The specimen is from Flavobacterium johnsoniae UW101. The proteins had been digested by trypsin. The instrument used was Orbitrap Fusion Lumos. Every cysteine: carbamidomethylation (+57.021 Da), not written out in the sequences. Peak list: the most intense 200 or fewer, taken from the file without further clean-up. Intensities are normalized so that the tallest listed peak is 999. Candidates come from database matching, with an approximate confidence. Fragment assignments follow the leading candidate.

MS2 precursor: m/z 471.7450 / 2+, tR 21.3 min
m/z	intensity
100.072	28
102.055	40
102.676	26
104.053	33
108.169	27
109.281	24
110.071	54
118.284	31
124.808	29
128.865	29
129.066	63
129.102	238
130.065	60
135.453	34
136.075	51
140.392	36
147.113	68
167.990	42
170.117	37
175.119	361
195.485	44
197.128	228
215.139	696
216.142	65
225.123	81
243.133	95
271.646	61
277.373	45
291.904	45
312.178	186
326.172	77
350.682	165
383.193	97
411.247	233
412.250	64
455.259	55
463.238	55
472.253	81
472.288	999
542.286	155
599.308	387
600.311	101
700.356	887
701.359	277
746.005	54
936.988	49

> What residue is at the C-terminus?
Arginine, written R.

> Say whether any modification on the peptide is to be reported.
None.

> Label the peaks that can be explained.
175.119 -> y1 +R | 312.178 -> y2 +H | 411.247 -> y3 +V | 542.286 -> y4 +M | 271.646 -> y4 2+ | 599.308 -> y5 +G | 700.356 -> y6 +T | 350.682 -> y6 2+ | 243.133 -> b2 +EI | 225.123 -> b2-H2O | 326.172 -> b3-H2O | 383.193 -> b4-H2O | 102.055 -> a1 | 215.139 -> a2 | 104.053 -> Imm-M | 110.071 -> Imm-H | 216.142 -> a2 isotope | 412.250 -> y3 isotope | 600.311 -> y5 isotope | 701.359 -> y6 isotope

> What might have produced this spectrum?
EITGMVHR
How sure: confident, 99%

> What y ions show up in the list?
y1, y2, y3, y4, y5 and y6.